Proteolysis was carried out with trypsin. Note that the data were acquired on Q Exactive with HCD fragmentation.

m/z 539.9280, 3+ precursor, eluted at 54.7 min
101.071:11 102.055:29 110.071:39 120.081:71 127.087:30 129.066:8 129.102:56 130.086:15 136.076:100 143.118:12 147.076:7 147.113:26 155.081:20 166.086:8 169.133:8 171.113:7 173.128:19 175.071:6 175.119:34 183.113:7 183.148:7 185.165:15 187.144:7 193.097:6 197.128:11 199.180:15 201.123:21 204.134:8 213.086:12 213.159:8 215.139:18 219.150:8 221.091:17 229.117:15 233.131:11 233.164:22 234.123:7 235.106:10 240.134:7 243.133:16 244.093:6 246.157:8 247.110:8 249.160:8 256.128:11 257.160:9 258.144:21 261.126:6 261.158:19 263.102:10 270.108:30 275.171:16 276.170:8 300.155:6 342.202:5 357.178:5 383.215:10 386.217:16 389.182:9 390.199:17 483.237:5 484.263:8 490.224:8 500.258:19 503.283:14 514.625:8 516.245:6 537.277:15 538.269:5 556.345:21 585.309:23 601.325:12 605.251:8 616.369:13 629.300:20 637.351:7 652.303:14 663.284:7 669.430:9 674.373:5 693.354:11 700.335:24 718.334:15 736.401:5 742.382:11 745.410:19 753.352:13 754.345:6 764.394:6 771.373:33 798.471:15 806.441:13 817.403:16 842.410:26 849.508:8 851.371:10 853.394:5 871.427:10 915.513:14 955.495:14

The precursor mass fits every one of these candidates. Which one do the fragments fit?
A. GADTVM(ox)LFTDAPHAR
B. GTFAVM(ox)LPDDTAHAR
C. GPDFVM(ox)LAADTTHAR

Final answer: C, GPDFVM(ox)LAADTTHAR. Per candidate, the matched b and y ions number 5 for A, 3 for B and 13 for C.

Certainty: confident, 99%
Peak labels: 110.07 [imm H]; 120.08 [imm F]; 127.09 [a2]; 155.08 [b2]; 175.12 [y1]; 234.12 [y4-NH3^2+]; 246.16 [y2]; 270.11 [b3]; 383.22 [y3]; 484.26 [y4]; 516.25 [b5]; 585.31 [y5]; 663.28 [b6]; 700.34 [y6]; 754.35 [y7-NH3]; 771.37 [y7]; 842.41 [y8]; 955.50 [y9]